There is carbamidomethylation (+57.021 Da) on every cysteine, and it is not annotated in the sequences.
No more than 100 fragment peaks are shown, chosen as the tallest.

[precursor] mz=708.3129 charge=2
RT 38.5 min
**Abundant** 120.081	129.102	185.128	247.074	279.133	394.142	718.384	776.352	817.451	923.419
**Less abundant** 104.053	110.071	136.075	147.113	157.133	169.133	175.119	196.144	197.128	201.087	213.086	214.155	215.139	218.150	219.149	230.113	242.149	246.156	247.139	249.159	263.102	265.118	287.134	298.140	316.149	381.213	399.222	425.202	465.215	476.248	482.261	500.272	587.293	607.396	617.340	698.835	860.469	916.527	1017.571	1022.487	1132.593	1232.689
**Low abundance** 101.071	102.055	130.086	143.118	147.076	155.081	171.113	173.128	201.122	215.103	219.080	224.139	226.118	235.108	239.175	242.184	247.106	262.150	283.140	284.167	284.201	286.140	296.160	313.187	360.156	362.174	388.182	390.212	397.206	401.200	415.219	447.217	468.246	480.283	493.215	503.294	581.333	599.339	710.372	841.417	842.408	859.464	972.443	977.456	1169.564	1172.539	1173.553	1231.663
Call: MDFVFGNETEAR (probable, 90%)
Molecular formula: C61H90N16O21S
Calculated mass: 1414.6187 Da
Explained intensity: 29%
Backbone bonds with an ion: 7 of 11
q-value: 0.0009
Precursor neutral mass: 1414.611 Da
Peaks accounted for: [(102.055, "immonium E"), (104.053, "immonium M"), (120.081, "immonium F"), (175.119, "y1"), (219.080, "a2"), (246.156, "y2"), (247.074, "b2"), (394.142, "b3"), (465.215, "a4"), (476.248, "y4"), (493.215, "b4"), (776.352, "y7"), (923.419, "y8"), (1022.487, "y9"), (1169.564, "y10")]

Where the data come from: This one is from Arabidopsis thaliana. Experimental condition: material: anthers; time: flower stage 12-15; genotype: QQS overexpression (35S:QQS-GFP); extract: anti-GFP immunoprecipitation. Digestion: trypsin. Data were collected with HCD fragmentation on LTQ.